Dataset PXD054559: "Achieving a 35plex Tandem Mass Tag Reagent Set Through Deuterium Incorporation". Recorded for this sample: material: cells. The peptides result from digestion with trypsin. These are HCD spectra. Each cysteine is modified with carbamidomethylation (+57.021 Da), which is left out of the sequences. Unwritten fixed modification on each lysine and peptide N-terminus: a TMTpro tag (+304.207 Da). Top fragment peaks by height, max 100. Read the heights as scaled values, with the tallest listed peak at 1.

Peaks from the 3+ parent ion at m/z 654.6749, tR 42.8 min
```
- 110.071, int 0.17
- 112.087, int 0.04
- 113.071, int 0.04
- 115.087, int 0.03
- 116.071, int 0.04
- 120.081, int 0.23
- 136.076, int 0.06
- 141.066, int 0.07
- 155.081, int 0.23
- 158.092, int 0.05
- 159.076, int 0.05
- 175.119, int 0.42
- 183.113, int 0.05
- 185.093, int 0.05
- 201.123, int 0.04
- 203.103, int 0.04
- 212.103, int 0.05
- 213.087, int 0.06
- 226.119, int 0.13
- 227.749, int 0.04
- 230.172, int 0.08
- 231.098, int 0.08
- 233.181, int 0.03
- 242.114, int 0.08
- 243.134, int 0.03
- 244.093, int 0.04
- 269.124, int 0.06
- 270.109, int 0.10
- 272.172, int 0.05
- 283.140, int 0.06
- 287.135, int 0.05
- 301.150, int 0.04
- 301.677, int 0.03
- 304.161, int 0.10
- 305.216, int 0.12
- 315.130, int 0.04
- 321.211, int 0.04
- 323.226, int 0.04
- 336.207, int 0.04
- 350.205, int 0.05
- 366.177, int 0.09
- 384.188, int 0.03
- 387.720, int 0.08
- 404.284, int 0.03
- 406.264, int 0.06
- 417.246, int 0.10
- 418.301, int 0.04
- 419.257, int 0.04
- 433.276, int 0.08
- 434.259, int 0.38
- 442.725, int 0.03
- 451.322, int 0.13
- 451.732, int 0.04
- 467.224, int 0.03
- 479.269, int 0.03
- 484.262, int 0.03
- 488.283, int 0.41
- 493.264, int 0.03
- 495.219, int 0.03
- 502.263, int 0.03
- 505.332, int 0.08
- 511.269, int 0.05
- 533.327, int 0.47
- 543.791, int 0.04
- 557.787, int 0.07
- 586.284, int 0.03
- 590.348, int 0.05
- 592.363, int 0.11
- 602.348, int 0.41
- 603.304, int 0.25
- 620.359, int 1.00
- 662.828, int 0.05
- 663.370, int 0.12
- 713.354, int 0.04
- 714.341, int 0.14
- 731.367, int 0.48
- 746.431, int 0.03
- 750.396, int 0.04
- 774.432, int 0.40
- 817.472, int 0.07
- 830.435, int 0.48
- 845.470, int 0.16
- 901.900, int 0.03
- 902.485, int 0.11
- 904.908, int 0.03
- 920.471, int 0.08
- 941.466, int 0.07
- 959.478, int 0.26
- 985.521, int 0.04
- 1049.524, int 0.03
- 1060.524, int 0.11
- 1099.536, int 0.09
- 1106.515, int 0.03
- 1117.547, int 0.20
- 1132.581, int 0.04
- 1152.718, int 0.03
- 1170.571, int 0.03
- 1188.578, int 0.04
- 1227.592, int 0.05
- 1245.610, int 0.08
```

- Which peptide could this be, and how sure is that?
  EVSPGAGTEVQDALER
Certainty: 0.99

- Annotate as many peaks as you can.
  y1 +R 175.119
y2 +E 304.161
y3 +L 417.246
y4 +A 488.283
y5 +D 603.304
y6 +Q 731.367
y7 +V 830.435
y8 +E 959.478
y9 +T 1060.524
y10 +G 1117.547
y11 +A 1188.578
y12 +G 1245.610
b1 +E 434.259
b2 +V 533.327
b3 +S 620.359
b5 +PG 774.432
b6 +A 845.470
b7 +G 902.485
b9 +TE 1132.581
y1-NH3 158.092
y2-NH3 287.135
y5-NH3 586.284
y6-H2O 713.354
y6-NH3 714.341
y8-H2O 941.466
y10-H2O 1099.536
y11-H2O 1170.571
y12-H2O 1227.592
y13-H2O²⁺ 662.828
b3-H2O 602.348
b8-H2O 985.521
a1 406.264
a2 505.332
a3 592.363
a6 817.472
internal GT-H2O 141.066
internal PG 155.081
internal GT 159.076
internal SP 185.093
internal TE-CO 203.103
internal TE-H2O 213.087
internal PGA 226.119
internal TE 231.098
internal SPG 242.114
internal LE 243.134
internal QD 244.093
internal PGAG 283.140
internal QDA 315.130
internal PGAGT 384.188
imm. R-NH3 112.087
intact tag 305.216